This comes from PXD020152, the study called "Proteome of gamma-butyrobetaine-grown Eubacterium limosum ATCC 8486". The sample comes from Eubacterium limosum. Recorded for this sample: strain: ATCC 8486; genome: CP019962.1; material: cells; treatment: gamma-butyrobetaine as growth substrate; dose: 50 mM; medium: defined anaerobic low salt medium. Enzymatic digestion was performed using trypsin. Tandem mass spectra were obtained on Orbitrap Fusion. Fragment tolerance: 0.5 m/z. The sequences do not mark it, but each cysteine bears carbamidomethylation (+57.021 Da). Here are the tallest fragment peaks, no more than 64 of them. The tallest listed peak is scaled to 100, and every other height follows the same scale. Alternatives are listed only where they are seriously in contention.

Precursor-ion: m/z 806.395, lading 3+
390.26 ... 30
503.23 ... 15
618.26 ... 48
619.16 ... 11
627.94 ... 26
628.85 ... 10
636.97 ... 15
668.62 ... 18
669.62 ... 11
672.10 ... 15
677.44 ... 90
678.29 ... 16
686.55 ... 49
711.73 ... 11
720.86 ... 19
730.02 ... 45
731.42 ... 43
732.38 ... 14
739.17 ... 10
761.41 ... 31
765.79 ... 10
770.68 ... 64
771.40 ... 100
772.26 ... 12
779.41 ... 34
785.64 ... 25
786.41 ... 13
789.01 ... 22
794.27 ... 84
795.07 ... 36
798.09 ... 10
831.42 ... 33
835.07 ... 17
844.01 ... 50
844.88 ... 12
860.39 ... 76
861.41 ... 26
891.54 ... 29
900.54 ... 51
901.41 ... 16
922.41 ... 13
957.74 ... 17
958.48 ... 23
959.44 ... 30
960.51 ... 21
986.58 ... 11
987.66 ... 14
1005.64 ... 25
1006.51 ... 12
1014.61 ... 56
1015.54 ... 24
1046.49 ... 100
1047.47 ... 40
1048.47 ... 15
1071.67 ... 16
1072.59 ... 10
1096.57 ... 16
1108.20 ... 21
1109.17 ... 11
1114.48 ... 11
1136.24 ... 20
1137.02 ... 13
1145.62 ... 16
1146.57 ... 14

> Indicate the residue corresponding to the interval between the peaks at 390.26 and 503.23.
It works out to 112.97, which fits leucine or isoleucine (L/I) (residue mass 113.08).

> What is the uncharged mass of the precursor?
With 1.00728 as the proton mass, (m/z − 1.00728) × 3 = 2416.163 Da.

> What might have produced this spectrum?
TTNEEKQPEGGTVSVELDLNEK
How sure: almost certain

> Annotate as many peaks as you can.
1046.49 (y9) | 677.44 (b13-H2O 2+) | 794.27 (y15 2+) | 860.39 (y7) | 1014.61 (b19 2+) | 900.54 (b17 2+) | 844.01 (b16 2+) | 686.55 (b13 2+) | 618.26 (y5) | 730.02 (b14 2+) | 731.42 (y6) | 1047.47 (y9 isotope) | 779.41 (b15 2+) | 831.42 (b7) | 390.26 (y3) | 959.44 (y8) | 891.54 (b17-H2O 2+) | 627.94 (b12-H2O 2+) | 861.41 (y7 isotope) | 1005.64 (b19-H2O 2+) | 1108.20 (y20 2+) | 960.51 (y8 isotope) | 1136.24 (b21 2+) | 720.86 (b14-H2O 2+) | 1071.67 (b20 2+) | 1145.62 (y10) | 636.97 (b12 2+) | 503.23 (y4) | 1146.57 (y10 isotope) | 732.38 (y6 isotope) | 922.41 (y17 2+) | 619.16 (y5 isotope) | 986.58 (y18 2+) | 1114.48 (b10)